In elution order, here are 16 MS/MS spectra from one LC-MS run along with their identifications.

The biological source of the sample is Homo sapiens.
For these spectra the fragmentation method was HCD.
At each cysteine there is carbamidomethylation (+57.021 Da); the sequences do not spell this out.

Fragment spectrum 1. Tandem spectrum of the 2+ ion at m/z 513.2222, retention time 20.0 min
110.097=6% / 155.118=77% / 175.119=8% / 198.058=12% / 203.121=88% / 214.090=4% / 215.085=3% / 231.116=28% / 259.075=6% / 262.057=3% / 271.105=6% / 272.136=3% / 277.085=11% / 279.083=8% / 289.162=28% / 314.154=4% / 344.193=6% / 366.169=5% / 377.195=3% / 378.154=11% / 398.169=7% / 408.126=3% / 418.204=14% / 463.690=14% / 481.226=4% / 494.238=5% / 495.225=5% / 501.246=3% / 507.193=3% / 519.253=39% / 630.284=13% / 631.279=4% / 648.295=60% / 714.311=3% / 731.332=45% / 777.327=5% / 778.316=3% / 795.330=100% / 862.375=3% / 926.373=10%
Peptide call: VMM[+15.9949]ETENR
Reliability: 0.99
What each peak is:
110.097=6% = none / 155.118=77% = none / 175.119=8% = y1 / 198.058=12% = none / 203.121=88% = a2 / 214.090=4% = none / 215.085=3% = none / 231.116=28% = b2 / 259.075=6% = int. M[+15.9949]E-H2O / 262.057=3% = none / 271.105=6% = none / 272.136=3% = y2-NH3 / 277.085=11% = int. M[+15.9949]E / 279.083=8% = int. MM[+15.9949] / 289.162=28% = y2 / 314.154=4% = b3-CH4SO / 344.193=6% = none / 366.169=5% = y6-CH4SO 2+ / 377.195=3% = none / 378.154=11% = b3 / 398.169=7% = y6 2+ / 408.126=3% = int. MM[+15.9949]E / 418.204=14% = y3 / 463.690=14% = y7 2+ / 481.226=4% = p-CH4SO 2+ / 494.238=5% = none / 495.225=5% = none / 501.246=3% = y4-H2O / 507.193=3% = b4 / 519.253=39% = y4 / 630.284=13% = y5-H2O / 631.279=4% = none / 648.295=60% = y5 / 714.311=3% = none / 731.332=45% = y6-CH4SO / 777.327=5% = none / 778.316=3% = none / 795.330=100% = y6 / 862.375=3% = y7-CH4SO / 926.373=10% = y7

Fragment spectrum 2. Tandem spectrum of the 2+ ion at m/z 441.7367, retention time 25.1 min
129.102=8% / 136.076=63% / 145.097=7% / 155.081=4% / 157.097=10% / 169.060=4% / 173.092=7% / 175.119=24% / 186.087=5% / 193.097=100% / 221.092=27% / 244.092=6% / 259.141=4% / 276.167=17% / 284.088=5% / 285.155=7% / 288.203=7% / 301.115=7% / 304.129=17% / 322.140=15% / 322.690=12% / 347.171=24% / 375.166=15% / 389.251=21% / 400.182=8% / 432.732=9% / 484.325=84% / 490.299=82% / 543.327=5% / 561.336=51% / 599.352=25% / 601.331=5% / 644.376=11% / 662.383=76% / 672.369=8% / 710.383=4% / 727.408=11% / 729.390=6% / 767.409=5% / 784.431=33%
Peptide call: GYTATLTR
Reliability: 0.99
What each peak is:
129.102=8% = none / 136.076=63% = imm(Y) / 145.097=7% = int. TA-CO / 155.081=4% = int. TA-H2O / 157.097=10% = none / 169.060=4% = none / 173.092=7% = int. TA / 175.119=24% = y1 / 186.087=5% = none / 193.097=100% = a2 / 221.092=27% = b2 / 244.092=6% = none / 259.141=4% = y2-NH3 / 276.167=17% = y2 / 284.088=5% = none / 285.155=7% = none / 288.203=7% = none / 301.115=7% = none / 304.129=17% = b3-H2O / 322.140=15% = b3 / 322.690=12% = y6-H2O 2+ / 347.171=24% = none / 375.166=15% = b4-H2O / 389.251=21% = y3 / 400.182=8% = none / 432.732=9% = p-H2O 2+ / 484.325=84% = none / 490.299=82% = y4 / 543.327=5% = y5-H2O / 561.336=51% = y5 / 599.352=25% = none / 601.331=5% = none / 644.376=11% = y6-H2O / 662.383=76% = y6 / 672.369=8% = none / 710.383=4% = none / 727.408=11% = none / 729.390=6% = none / 767.409=5% = none / 784.431=33% = none

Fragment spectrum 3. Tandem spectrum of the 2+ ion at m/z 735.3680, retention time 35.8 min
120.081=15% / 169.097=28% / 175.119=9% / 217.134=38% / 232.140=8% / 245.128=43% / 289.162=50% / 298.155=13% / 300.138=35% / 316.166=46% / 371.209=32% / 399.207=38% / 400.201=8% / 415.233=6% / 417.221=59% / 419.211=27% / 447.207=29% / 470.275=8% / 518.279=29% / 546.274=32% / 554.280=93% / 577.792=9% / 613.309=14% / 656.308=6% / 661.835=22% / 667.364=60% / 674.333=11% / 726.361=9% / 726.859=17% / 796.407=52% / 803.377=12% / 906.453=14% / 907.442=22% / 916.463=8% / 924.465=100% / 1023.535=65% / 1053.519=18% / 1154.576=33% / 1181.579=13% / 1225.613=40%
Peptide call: FPAMVQELHQGGR
Reliability: 0.99
What each peak is:
120.081=15% = imm(F) / 169.097=28% = int. PA / 175.119=9% = y1 / 217.134=38% = a2 / 232.140=8% = y2 / 245.128=43% = b2 / 289.162=50% = y3 / 298.155=13% = b3-H2O / 300.138=35% = int. PAM / 316.166=46% = b3 / 371.209=32% = none / 399.207=38% = y4-H2O / 400.201=8% = none / 415.233=6% = none / 417.221=59% = y4 / 419.211=27% = a4 / 447.207=29% = b4 / 470.275=8% = none / 518.279=29% = a5 / 546.274=32% = b5 / 554.280=93% = y5 / 577.792=9% = y10 2+ / 613.309=14% = y11 2+ / 656.308=6% = int. PAMVQE / 661.835=22% = y12 2+ / 667.364=60% = y6 / 674.333=11% = b6 / 726.361=9% = p-H2O 2+ / 726.859=17% = p-NH3 2+ / 796.407=52% = y7 / 803.377=12% = b7 / 906.453=14% = y8-H2O / 907.442=22% = y8-NH3 / 916.463=8% = b8 / 924.465=100% = y8 / 1023.535=65% = y9 / 1053.519=18% = b9 / 1154.576=33% = y10 / 1181.579=13% = b10 / 1225.613=40% = y11

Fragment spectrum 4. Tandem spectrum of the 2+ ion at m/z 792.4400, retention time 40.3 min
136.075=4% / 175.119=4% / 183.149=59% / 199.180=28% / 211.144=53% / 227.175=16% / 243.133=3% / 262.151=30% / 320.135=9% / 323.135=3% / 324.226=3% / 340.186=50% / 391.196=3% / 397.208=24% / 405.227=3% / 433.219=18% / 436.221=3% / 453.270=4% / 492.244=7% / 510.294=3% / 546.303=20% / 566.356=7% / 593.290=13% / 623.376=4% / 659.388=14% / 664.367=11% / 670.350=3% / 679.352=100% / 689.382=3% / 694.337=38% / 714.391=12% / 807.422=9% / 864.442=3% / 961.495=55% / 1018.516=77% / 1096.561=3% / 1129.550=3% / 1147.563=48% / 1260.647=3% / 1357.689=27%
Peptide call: IIPLQ[+0.9840]GPGLTTTESR
Reliability: 0.90
What each peak is:
136.075=4% = none / 175.119=4% = y1 / 183.149=59% = int. IP-CO / 199.180=28% = a2 / 211.144=53% = int. IP / 227.175=16% = b2 / 243.133=3% = int. LQ[+0.9840] / 262.151=30% = y2 / 320.135=9% = none / 323.135=3% = none / 324.226=3% = b3 / 340.186=50% = int. PLQ[+0.9840] / 391.196=3% = y3 / 397.208=24% = int. PLQ[+0.9840]G / 405.227=3% = none / 433.219=18% = none / 436.221=3% = none / 453.270=4% = int. IPLQ[+0.9840] / 492.244=7% = y4 / 510.294=3% = none / 546.303=20% = none / 566.356=7% = b5 / 593.290=13% = y5 / 623.376=4% = b6 / 659.388=14% = none / 664.367=11% = none / 670.350=3% = y13-H2O 2+ / 679.352=100% = y13 2+ / 689.382=3% = none / 694.337=38% = y6 / 714.391=12% = none / 807.422=9% = y7 / 864.442=3% = y8 / 961.495=55% = y9 / 1018.516=77% = y10 / 1096.561=3% = none / 1129.550=3% = y11-H2O / 1147.563=48% = y11 / 1260.647=3% = y12 / 1357.689=27% = y13

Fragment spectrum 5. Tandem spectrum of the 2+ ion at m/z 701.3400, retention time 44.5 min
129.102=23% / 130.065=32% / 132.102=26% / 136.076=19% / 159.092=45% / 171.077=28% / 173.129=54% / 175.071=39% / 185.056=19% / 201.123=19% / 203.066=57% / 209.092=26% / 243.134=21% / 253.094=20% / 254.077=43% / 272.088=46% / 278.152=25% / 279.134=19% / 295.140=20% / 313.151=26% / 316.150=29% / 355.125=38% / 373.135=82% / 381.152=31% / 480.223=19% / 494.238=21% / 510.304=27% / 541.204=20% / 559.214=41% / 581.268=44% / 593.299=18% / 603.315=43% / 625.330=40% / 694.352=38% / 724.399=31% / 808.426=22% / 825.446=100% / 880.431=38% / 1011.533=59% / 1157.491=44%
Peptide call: DSSTWTVDHQLL
Reliability: 0.90
What each peak is:
129.102=23% = none / 130.065=32% = none / 132.102=26% = y1 / 136.076=19% = none / 159.092=45% = imm(W) / 171.077=28% = none / 173.129=54% = int. TV-CO / 175.071=39% = a2 / 185.056=19% = b2-H2O / 201.123=19% = int. TV / 203.066=57% = b2 / 209.092=26% = none / 243.134=21% = none / 253.094=20% = int. DH / 254.077=43% = none / 272.088=46% = b3-H2O / 278.152=25% = none / 279.134=19% = none / 295.140=20% = none / 313.151=26% = none / 316.150=29% = int. TVD / 355.125=38% = none / 373.135=82% = b4-H2O / 381.152=31% = int. DHQ / 480.223=19% = int. VDHQ / 494.238=21% = int. DHQL / 510.304=27% = y4 / 541.204=20% = none / 559.214=41% = b5-H2O / 581.268=44% = none / 593.299=18% = none / 603.315=43% = none / 625.330=40% = y5 / 694.352=38% = none / 724.399=31% = y6 / 808.426=22% = y7-NH3 / 825.446=100% = y7 / 880.431=38% = none / 1011.533=59% = y8 / 1157.491=44% = b10

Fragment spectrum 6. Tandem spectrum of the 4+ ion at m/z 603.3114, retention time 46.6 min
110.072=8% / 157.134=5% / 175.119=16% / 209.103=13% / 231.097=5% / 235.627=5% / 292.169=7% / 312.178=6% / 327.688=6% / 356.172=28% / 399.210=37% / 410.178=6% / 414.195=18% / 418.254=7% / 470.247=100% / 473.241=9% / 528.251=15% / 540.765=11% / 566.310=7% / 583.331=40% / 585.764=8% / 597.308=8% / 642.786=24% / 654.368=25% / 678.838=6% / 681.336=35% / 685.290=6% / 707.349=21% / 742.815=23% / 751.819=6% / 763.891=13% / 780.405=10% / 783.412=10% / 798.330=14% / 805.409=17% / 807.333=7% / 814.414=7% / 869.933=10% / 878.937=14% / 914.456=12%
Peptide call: LSTHYNLHNLYGLTEAIASHR
Reliability: 0.99
What each peak is:
110.072=8% = imm(H) / 157.134=5% = none / 175.119=16% = y1 / 209.103=13% = none / 231.097=5% = int. TE / 235.627=5% = y4 2+ / 292.169=7% = y5 2+ / 312.178=6% = y2 / 327.688=6% = y6 2+ / 356.172=28% = none / 399.210=37% = y3 / 410.178=6% = none / 414.195=18% = none / 418.254=7% = none / 470.247=100% = y4 / 473.241=9% = none / 528.251=15% = none / 540.765=11% = b9 2+ / 566.310=7% = y5-NH3 / 583.331=40% = y5 / 585.764=8% = none / 597.308=8% = b10 2+ / 642.786=24% = none / 654.368=25% = y6 / 678.838=6% = b11 2+ / 681.336=35% = none / 685.290=6% = none / 707.349=21% = b12 2+ / 742.815=23% = none / 751.819=6% = none / 763.891=13% = b13 2+ / 780.405=10% = none / 783.412=10% = y7 / 798.330=14% = none / 805.409=17% = b14-H2O 2+ / 807.333=7% = none / 814.414=7% = b14 2+ / 869.933=10% = b15-H2O 2+ / 878.937=14% = b15 2+ / 914.456=12% = b16 2+

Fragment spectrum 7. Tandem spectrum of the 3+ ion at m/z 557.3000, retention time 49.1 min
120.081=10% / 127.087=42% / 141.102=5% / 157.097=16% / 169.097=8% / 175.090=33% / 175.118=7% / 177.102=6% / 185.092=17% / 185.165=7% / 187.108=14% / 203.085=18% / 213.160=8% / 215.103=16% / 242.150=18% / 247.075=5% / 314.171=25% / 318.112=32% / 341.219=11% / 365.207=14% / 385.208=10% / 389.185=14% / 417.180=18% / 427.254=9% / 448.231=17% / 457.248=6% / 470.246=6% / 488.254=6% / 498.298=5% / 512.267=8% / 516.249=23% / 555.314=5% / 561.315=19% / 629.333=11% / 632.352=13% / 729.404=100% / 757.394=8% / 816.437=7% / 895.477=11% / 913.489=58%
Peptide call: AMDVVLQPSPALSWR
Reliability: 0.90
What each peak is:
120.081=10% = none / 127.087=42% = none / 141.102=5% = int. PA-CO / 157.097=16% = int. PS-CO / 169.097=8% = int. PA / 175.090=33% = a2 / 175.118=7% = y1 / 177.102=6% = none / 185.092=17% = int. PS / 185.165=7% = int. VL-CO / 187.108=14% = int. DV-CO / 203.085=18% = b2 / 213.160=8% = int. VL / 215.103=16% = int. DV / 242.150=18% = int. LQ / 247.075=5% = int. MD / 314.171=25% = int. DVV / 318.112=32% = b3 / 341.219=11% = int. VLQ / 365.207=14% = y6 2+ / 385.208=10% = none / 389.185=14% = a4 / 417.180=18% = b4 / 427.254=9% = int. DVVL / 448.231=17% = y3 / 457.248=6% = y8 2+ / 470.246=6% = none / 488.254=6% = a5 / 498.298=5% = none / 512.267=8% = none / 516.249=23% = b5 / 555.314=5% = none / 561.315=19% = y4 / 629.333=11% = b6 / 632.352=13% = y5 / 729.404=100% = y6 / 757.394=8% = b7 / 816.437=7% = y7 / 895.477=11% = y8-H2O / 913.489=58% = y8

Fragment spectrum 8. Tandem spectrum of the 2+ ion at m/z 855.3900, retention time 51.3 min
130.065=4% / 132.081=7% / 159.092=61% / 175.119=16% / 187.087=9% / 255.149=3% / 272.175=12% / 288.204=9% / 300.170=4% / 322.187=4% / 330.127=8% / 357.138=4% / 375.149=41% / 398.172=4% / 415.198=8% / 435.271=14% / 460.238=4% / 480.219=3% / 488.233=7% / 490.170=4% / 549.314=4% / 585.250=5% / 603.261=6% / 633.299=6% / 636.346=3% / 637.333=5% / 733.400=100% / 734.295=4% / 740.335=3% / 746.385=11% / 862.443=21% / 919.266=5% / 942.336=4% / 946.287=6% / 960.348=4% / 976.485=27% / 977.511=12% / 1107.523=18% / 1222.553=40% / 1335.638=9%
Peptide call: GMWIDMNEPSNFIR
Reliability: 0.99
What each peak is:
130.065=4% = none / 132.081=7% = none / 159.092=61% = imm(W) / 175.119=16% = y1 / 187.087=9% = none / 255.149=3% = none / 272.175=12% = int. WI-CO / 288.204=9% = y2 / 300.170=4% = int. WI / 322.187=4% = none / 330.127=8% = none / 357.138=4% = b3-H2O / 375.149=41% = b3 / 398.172=4% = none / 415.198=8% = int. WID / 435.271=14% = y3 / 460.238=4% = a4 / 480.219=3% = none / 488.233=7% = b4 / 490.170=4% = none / 549.314=4% = y4 / 585.250=5% = b5-H2O / 603.261=6% = b5 / 633.299=6% = none / 636.346=3% = y5 / 637.333=5% = none / 733.400=100% = y6 / 734.295=4% = b6 / 740.335=3% = none / 746.385=11% = none / 862.443=21% = y7 / 919.266=5% = none / 942.336=4% = none / 946.287=6% = none / 960.348=4% = none / 976.485=27% = y8 / 977.511=12% = none / 1107.523=18% = y9 / 1222.553=40% = y10 / 1335.638=9% = y11

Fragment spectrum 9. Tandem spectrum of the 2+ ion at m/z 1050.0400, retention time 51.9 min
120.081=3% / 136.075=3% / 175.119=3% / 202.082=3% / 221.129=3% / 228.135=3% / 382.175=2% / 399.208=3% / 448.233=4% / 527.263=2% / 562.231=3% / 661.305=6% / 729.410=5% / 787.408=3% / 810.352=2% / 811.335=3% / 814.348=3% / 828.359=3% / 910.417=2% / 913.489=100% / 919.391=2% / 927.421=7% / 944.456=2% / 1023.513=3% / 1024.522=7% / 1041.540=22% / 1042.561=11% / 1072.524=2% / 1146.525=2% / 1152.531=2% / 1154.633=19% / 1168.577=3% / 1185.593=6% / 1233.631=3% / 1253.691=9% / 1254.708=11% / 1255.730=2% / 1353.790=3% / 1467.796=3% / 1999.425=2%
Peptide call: LNSNAMDVVLQPSPALSWR via the M+1 peak
Reliability: 0.90
What each peak is:
120.081=3% = none / 136.075=3% = none / 175.119=3% = y1 / 202.082=3% = int. NS / 221.129=3% = none / 228.135=3% = b2 / 382.175=2% = none / 399.208=3% = none / 448.233=4% = y3 / 527.263=2% = none / 562.231=3% = none / 661.305=6% = none / 729.410=5% = y6 / 787.408=3% = none / 810.352=2% = none / 811.335=3% = none / 814.348=3% = none / 828.359=3% = b8-NH3 / 910.417=2% = none / 913.489=100% = y8 / 919.391=2% = none / 927.421=7% = b9-NH3 / 944.456=2% = b9 / 1023.513=3% = none / 1024.522=7% = y9-NH3 / 1041.540=22% = y9 / 1042.561=11% = none / 1072.524=2% = none / 1146.525=2% = none / 1152.531=2% = none / 1154.633=19% = y10 / 1168.577=3% = b11-NH3 / 1185.593=6% = b11 / 1233.631=3% = none / 1253.691=9% = y11 / 1254.708=11% = none / 1255.730=2% = none / 1353.790=3% = none / 1467.796=3% = y13 / 1999.425=2% = none

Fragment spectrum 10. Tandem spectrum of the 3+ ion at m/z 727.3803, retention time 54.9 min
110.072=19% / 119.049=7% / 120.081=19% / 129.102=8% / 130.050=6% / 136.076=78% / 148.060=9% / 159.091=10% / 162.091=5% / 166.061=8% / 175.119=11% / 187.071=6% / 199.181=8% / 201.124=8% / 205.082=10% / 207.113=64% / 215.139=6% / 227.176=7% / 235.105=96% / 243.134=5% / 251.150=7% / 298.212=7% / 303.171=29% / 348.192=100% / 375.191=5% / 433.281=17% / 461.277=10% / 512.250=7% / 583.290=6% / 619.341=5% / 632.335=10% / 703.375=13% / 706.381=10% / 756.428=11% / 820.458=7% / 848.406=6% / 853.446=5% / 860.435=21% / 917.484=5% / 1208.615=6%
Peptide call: YALLPHLYTLFHQAHVAGE
Reliability: 0.99
What each peak is:
110.072=19% = imm(H) / 119.049=7% = none / 120.081=19% = imm(F) / 129.102=8% = none / 130.050=6% = y1-H2O / 136.076=78% = imm(Y) / 148.060=9% = y1 / 159.091=10% = none / 162.091=5% = none / 166.061=8% = none / 175.119=11% = none / 187.071=6% = y2-H2O / 199.181=8% = int. LL-CO / 201.124=8% = none / 205.082=10% = y2 / 207.113=64% = a2 / 215.139=6% = int. TL / 227.176=7% = int. LL / 235.105=96% = b2 / 243.134=5% = none / 251.150=7% = int. HL / 298.212=7% = int. ALL / 303.171=29% = none / 348.192=100% = b3 / 375.191=5% = y4 / 433.281=17% = a4 / 461.277=10% = b4 / 512.250=7% = y5 / 583.290=6% = y6 / 619.341=5% = none / 632.335=10% = none / 703.375=13% = none / 706.381=10% = none / 756.428=11% = none / 820.458=7% = none / 848.406=6% = y8 / 853.446=5% = none / 860.435=21% = y15 2+ / 917.484=5% = none / 1208.615=6% = none

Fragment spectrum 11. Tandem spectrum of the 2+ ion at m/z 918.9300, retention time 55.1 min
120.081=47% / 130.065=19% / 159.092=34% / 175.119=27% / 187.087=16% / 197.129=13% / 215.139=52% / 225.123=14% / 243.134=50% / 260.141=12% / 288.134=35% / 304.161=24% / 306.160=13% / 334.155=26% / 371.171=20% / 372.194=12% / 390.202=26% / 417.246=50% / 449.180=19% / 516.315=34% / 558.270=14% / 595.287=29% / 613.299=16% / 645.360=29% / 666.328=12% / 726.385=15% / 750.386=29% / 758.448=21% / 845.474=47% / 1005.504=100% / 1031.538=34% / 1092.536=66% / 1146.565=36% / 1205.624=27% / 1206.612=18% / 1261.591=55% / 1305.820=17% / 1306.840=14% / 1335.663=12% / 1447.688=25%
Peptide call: ELFWDDGESLEVLER
Reliability: 0.90
What each peak is:
120.081=47% = imm(F) / 130.065=19% = none / 159.092=34% = imm(W) / 175.119=27% = y1 / 187.087=16% = none / 197.129=13% = none / 215.139=52% = a2 / 225.123=14% = b2-H2O / 243.134=50% = b2 / 260.141=12% = none / 288.134=35% = none / 304.161=24% = y2 / 306.160=13% = int. FW-CO / 334.155=26% = int. FW / 371.171=20% = none / 372.194=12% = b3-H2O / 390.202=26% = b3 / 417.246=50% = y3 / 449.180=19% = int. FWD / 516.315=34% = y4 / 558.270=14% = b4-H2O / 595.287=29% = none / 613.299=16% = none / 645.360=29% = y5 / 666.328=12% = none / 726.385=15% = none / 750.386=29% = none / 758.448=21% = y6 / 845.474=47% = y7 / 1005.504=100% = none / 1031.538=34% = y9 / 1092.536=66% = none / 1146.565=36% = y10 / 1205.624=27% = none / 1206.612=18% = none / 1261.591=55% = y11 / 1305.820=17% = none / 1306.840=14% = none / 1335.663=12% = none / 1447.688=25% = none

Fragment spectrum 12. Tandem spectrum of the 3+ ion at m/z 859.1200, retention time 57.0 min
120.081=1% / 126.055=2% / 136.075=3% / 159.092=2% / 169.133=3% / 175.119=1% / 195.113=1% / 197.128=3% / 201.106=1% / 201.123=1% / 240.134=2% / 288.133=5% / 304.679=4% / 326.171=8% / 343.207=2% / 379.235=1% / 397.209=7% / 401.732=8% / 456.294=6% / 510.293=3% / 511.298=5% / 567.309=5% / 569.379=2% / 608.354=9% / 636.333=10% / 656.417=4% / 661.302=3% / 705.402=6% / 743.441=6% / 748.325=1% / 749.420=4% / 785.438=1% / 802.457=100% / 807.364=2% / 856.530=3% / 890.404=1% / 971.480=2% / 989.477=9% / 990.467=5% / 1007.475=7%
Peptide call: TWYDLQTVPVEALGSLPPPPAAPR
Reliability: 0.90
What each peak is:
120.081=1% = none / 126.055=2% = none / 136.075=3% = imm(Y) / 159.092=2% = imm(W) / 169.133=3% = int. VP-CO / 175.119=1% = y1 / 195.113=1% = int. PP / 197.128=3% = int. VP / 201.106=1% = none / 201.123=1% = int. TV / 240.134=2% = int. PAA / 288.133=5% = b2 / 304.679=4% = y6 2+ / 326.171=8% = int. PVE / 343.207=2% = y3 / 379.235=1% = none / 397.209=7% = int. PVEA / 401.732=8% = y8 2+ / 456.294=6% = none / 510.293=3% = int. PVEAL / 511.298=5% = y5 / 567.309=5% = int. PVEALG / 569.379=2% = none / 608.354=9% = y6 / 636.333=10% = none / 656.417=4% = none / 661.302=3% = b5-H2O / 705.402=6% = y7 / 743.441=6% = none / 748.325=1% = none / 749.420=4% = none / 785.438=1% = y8-NH3 / 802.457=100% = y8 / 807.364=2% = b6 / 856.530=3% = none / 890.404=1% = b7-H2O / 971.480=2% = none / 989.477=9% = b8-H2O / 990.467=5% = b8-NH3 / 1007.475=7% = b8

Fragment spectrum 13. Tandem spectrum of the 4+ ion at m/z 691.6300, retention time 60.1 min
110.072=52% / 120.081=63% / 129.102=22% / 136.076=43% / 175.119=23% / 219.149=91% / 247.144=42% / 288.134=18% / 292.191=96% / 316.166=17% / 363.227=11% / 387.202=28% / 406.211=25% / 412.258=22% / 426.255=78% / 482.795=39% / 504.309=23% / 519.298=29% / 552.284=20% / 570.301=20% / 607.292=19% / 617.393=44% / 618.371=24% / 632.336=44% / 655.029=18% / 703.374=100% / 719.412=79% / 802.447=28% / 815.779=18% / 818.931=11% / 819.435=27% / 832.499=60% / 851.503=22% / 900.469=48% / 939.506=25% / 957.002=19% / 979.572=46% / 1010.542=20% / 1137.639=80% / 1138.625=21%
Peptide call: RYALLPHLYTLFHQAHVAGETVAR
Reliability: 0.90
What each peak is:
110.072=52% = imm(H) / 120.081=63% = imm(F) / 129.102=22% = none / 136.076=43% = imm(Y) / 175.119=23% = y1 / 219.149=91% = none / 247.144=42% = none / 288.134=18% = none / 292.191=96% = none / 316.166=17% = none / 363.227=11% = none / 387.202=28% = none / 406.211=25% = none / 412.258=22% = none / 426.255=78% = b7 2+ / 482.795=39% = b8 2+ / 504.309=23% = none / 519.298=29% = none / 552.284=20% = none / 570.301=20% = none / 607.292=19% = none / 617.393=44% = none / 618.371=24% = none / 632.336=44% = y6 / 655.029=18% = none / 703.374=100% = y7 / 719.412=79% = none / 802.447=28% = y8 / 815.779=18% = none / 818.931=11% = y15 2+ / 819.435=27% = none / 832.499=60% = none / 851.503=22% = b7 / 900.469=48% = y16 2+ / 939.506=25% = y9 / 957.002=19% = y17 2+ / 979.572=46% = none / 1010.542=20% = y10 / 1137.639=80% = none / 1138.625=21% = none

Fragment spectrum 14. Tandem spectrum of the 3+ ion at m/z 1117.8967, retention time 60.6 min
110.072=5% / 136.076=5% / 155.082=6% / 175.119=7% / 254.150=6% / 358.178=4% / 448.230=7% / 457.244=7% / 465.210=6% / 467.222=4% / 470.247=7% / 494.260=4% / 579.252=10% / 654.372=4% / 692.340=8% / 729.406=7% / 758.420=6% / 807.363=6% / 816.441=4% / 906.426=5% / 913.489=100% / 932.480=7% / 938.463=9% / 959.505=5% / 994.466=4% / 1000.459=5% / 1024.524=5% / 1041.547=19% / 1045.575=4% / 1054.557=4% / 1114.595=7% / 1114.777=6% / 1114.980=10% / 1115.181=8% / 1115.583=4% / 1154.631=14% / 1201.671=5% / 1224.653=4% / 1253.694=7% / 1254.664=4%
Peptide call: ALEDGGSAHGVFLLNSNAMDVVLQPSPALSWR
Reliability: 0.90
What each peak is:
110.072=5% = imm(H) / 136.076=5% = none / 155.082=6% = none / 175.119=7% = y1 / 254.150=6% = none / 358.178=4% = none / 448.230=7% = y3 / 457.244=7% = y8 2+ / 465.210=6% = none / 467.222=4% = none / 470.247=7% = none / 494.260=4% = none / 579.252=10% = none / 654.372=4% = none / 692.340=8% = none / 729.406=7% = y6 / 758.420=6% = none / 807.363=6% = none / 816.441=4% = y7 / 906.426=5% = none / 913.489=100% = y8 / 932.480=7% = none / 938.463=9% = none / 959.505=5% = none / 994.466=4% = b11 / 1000.459=5% = b20 2+ / 1024.524=5% = y9-NH3 / 1041.547=19% = y9 / 1045.575=4% = none / 1054.557=4% = none / 1114.595=7% = none / 1114.777=6% = none / 1114.980=10% = none / 1115.181=8% = none / 1115.583=4% = none / 1154.631=14% = y10 / 1201.671=5% = none / 1224.653=4% = none / 1253.694=7% = y11 / 1254.664=4% = none

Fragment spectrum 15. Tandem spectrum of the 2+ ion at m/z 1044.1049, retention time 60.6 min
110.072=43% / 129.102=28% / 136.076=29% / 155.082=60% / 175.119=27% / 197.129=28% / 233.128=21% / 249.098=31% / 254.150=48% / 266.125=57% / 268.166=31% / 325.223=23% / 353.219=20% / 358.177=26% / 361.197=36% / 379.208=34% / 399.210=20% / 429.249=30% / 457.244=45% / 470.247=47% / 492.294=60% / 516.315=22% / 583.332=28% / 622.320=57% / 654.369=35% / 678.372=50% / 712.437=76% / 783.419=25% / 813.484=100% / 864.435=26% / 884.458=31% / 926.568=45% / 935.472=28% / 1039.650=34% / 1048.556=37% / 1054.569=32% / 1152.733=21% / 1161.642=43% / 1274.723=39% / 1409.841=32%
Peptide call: HQLLWGEALLITPVLQAGK
Reliability: 0.99
What each peak is:
110.072=43% = imm(H) / 129.102=28% = y1-H2O / 136.076=29% = none / 155.082=60% = none / 175.119=27% = none / 197.129=28% = int. PV / 233.128=21% = none / 249.098=31% = b2-NH3 / 254.150=48% = none / 266.125=57% = b2 / 268.166=31% = none / 325.223=23% = none / 353.219=20% = none / 358.177=26% = none / 361.197=36% = b3-H2O / 379.208=34% = b3 / 399.210=20% = none / 429.249=30% = none / 457.244=45% = none / 470.247=47% = none / 492.294=60% = b4 / 516.315=22% = y5 / 583.332=28% = none / 622.320=57% = none / 654.369=35% = none / 678.372=50% = b5 / 712.437=76% = y7 / 783.419=25% = none / 813.484=100% = y8 / 864.435=26% = b7 / 884.458=31% = none / 926.568=45% = y9 / 935.472=28% = b8 / 1039.650=34% = y10 / 1048.556=37% = b9 / 1054.569=32% = none / 1152.733=21% = y11 / 1161.642=43% = b10 / 1274.723=39% = b11 / 1409.841=32% = y14

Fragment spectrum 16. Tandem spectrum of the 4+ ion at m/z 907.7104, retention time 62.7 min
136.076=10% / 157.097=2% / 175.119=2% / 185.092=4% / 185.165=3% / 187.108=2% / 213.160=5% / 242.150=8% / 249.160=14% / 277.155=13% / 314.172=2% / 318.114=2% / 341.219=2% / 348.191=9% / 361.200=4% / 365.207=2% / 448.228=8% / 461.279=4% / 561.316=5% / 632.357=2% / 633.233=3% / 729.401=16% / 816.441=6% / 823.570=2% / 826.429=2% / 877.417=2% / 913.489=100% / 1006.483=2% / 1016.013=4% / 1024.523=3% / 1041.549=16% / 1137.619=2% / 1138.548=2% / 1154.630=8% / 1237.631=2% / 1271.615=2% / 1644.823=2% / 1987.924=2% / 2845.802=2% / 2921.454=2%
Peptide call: YLALEDGGSAHGVFLLNSNAMDVVLQPSPALSWR
Reliability: 0.90
What each peak is:
136.076=10% = imm(Y) / 157.097=2% = int. GV / 175.119=2% = y1 / 185.092=4% = int. PS / 185.165=3% = int. VL-CO / 187.108=2% = none / 213.160=5% = int. VL / 242.150=8% = int. LQ / 249.160=14% = a2 / 277.155=13% = b2 / 314.172=2% = int. ALE / 318.114=2% = int. AMD / 341.219=2% = int. LLN / 348.191=9% = b3 / 361.200=4% = y2 / 365.207=2% = y6 2+ / 448.228=8% = y3 / 461.279=4% = b4 / 561.316=5% = y4 / 632.357=2% = y5 / 633.233=3% = none / 729.401=16% = y6 / 816.441=6% = y7 / 823.570=2% = none / 826.429=2% = y15-H2O 2+ / 877.417=2% = none / 913.489=100% = y8 / 1006.483=2% = b20-H2O 2+ / 1016.013=4% = none / 1024.523=3% = y9-NH3 / 1041.549=16% = y9 / 1137.619=2% = y10-NH3 / 1138.548=2% = b22 2+ / 1154.630=8% = y10 / 1237.631=2% = none / 1271.615=2% = none / 1644.823=2% = none / 1987.924=2% = none / 2845.802=2% = none / 2921.454=2% = none